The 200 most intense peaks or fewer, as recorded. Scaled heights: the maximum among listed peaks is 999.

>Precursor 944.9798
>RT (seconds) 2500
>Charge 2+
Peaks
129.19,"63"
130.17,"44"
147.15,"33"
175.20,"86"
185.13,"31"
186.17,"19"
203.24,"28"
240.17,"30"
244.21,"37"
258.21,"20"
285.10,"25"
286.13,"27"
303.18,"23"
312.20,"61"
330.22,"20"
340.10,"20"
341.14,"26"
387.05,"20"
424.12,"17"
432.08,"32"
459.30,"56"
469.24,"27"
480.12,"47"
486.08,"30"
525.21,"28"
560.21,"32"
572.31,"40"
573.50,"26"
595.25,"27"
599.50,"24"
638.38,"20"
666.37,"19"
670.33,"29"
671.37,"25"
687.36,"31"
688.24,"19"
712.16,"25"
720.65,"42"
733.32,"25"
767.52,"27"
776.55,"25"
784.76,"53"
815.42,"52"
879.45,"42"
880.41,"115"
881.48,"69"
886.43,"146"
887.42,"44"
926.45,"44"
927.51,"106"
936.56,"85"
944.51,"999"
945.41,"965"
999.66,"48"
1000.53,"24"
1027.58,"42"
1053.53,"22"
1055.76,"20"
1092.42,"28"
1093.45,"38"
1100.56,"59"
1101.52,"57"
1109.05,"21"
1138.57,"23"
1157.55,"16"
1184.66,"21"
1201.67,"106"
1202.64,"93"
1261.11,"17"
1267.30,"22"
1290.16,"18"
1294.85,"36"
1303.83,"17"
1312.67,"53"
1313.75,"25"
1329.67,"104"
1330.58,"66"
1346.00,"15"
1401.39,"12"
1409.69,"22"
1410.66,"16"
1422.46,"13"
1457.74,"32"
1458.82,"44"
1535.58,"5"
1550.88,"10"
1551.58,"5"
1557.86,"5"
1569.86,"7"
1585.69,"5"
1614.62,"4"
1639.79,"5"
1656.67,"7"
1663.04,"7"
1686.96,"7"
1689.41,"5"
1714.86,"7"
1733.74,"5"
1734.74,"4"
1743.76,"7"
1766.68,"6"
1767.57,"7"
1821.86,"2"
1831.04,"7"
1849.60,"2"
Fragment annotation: 312.20 y2 +HR, 459.30 y3 +F, 572.31 y4 +I, 687.36 y5 +D, 815.42 y6 +Q, 886.43 y7 +A, 999.66 y8 +I, 1100.56 y9 +T, 1201.67 y10 +T, 1329.67 y11 +Q, 1457.74 y12 +Q, 1585.69 y13 +Q, 203.24 b2 +TT, 560.21 b5 +TQQ, 1714.86 b15, 1312.67 y11-NH3, 185.13 b2-H2O, 286.13 b3-H2O, 175.20 y1 or a2, 887.42 y7 13C, 1000.53 y8 13C, 1313.75 y11-NH3 13C, 1330.58 y11 13C
Assignment: TTTQQQTTIAQDIFHR
Estimated confidence: very high, 99%
Could also be: nothing close
Modified residues: none
Molecular formula: C80H129N25O28
Calculated monoisotopic mass: 1887.9439 Da
Bond coverage: 14 of 15
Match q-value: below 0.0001
Neutral mass: 1887.945 Da
Order not shown by the fragments: none

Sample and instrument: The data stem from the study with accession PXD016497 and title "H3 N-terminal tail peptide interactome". The material is from Xenopus laevis. Sample conditions: material: egg extract; extract: biotinylated H3.3 N-terminal tail peptide pull-down, streptavidin beads. The protease used was trypsin. Peptides were fragmented with HCD and the spectra were recorded on Orbitrap Fusion. Fragments were measured at unit resolution, so match them within 0.5 m/z.